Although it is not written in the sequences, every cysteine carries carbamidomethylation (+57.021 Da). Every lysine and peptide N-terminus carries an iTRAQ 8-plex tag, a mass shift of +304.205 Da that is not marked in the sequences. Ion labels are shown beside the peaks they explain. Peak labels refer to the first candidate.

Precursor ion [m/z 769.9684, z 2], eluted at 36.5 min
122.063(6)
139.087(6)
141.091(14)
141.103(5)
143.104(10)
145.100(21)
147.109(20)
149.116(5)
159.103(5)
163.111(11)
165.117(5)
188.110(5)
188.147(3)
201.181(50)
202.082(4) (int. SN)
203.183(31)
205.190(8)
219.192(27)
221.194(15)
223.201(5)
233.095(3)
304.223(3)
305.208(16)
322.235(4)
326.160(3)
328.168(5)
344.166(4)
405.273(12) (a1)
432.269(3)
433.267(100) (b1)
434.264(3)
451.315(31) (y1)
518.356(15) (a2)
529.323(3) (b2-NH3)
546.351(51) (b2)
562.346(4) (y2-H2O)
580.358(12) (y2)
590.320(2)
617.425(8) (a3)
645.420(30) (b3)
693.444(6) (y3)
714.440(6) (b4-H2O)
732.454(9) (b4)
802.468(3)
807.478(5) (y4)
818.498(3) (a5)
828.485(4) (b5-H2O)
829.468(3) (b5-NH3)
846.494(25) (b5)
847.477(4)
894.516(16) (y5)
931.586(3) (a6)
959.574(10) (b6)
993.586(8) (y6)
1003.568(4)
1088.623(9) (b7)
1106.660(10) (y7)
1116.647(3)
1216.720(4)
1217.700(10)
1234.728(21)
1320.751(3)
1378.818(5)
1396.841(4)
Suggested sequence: QIVSNLEK
Confidence: toss-up, 50%
Close rivals: QLVSNLEK (toss-up, 50%)

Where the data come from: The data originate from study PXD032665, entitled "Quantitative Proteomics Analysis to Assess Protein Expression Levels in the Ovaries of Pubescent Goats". The sample is from Capra hircus. Sample details: strain: Anhui white goat; material: ovary; itraq mix: prepubertal and pubertal ovaries. The proteins were cleaved with trypsin. For these measurements the instrument was Q Exactive HF.